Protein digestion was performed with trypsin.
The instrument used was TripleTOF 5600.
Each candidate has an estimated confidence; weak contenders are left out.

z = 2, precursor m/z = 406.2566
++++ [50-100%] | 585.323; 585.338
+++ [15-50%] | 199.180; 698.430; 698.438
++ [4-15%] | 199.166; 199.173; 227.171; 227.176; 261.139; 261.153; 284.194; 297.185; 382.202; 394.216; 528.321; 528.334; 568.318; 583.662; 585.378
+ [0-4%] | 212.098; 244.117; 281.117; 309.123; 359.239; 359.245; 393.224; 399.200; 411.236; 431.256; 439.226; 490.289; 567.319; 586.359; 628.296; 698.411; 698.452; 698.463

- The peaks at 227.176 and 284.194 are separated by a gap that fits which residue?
  A residue mass of 57.021, that of glycine (G), matches the observed gap of 57.018.

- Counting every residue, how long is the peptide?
  It contains 8 residues.

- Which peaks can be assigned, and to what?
  a2	199.180
b2	227.176
y2	261.153
b3	284.194
y4	431.256
y5	528.321
y6	585.338
y7	698.411

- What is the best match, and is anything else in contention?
  LLGPGLNK, confident

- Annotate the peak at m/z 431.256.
  The peak at m/z 431.256 belongs to y4, i.e. the last 4 residues (GLNK), charge 1+.

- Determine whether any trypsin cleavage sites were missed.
  Missed sites: 0.

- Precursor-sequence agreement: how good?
  m/z calculated: 406.2554. Resulting error: +2.8 ppm.